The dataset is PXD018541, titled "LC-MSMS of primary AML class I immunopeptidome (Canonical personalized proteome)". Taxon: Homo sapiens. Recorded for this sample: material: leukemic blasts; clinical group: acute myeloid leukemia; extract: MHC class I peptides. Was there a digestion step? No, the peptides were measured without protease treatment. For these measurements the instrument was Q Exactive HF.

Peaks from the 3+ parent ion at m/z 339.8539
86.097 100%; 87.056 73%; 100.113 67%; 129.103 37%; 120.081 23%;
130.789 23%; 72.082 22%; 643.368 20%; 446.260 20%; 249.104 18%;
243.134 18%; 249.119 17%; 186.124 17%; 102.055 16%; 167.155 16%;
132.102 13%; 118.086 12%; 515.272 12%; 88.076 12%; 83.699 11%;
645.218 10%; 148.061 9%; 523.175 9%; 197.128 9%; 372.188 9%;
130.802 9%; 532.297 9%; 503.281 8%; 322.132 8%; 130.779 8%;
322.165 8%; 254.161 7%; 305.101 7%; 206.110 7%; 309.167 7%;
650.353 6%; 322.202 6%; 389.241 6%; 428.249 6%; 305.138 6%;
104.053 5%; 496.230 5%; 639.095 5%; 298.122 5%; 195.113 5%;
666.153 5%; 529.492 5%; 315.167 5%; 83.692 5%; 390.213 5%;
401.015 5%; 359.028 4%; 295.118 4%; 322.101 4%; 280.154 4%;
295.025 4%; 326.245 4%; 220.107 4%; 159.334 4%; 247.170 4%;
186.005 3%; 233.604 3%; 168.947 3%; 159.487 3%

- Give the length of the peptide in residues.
  Peptide length = 9 residues.

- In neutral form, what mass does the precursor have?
  That works out to 1016.540 Da: (m/z − 1.00728) × 3.

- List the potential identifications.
  NPRFGGKEL, very high

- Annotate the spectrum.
  132.102: y_1, 389.241: y_3, 446.260: y_4, 503.281: y_5, 650.353: y_6, 515.272: b_4, 315.167: b_6^2+, 243.134: y_2-H2O, 428.249: y_4-H2O, 87.056: a_1, 372.188: int(GGKE), 390.213: int(FGGK), 643.368: int(PRFGGK), 86.097: immonium L/I, 102.055: immonium E, 120.081: immonium F

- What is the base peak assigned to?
  The ion observed at m/z 86.097 is immonium L/I. It represents the immonium ion of leucine or isoleucine.

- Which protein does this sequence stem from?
  DNA replication licensing factor MCM6 (MCM6, Q14566), residues 307 to 315.

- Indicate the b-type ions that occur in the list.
  b4 and b6.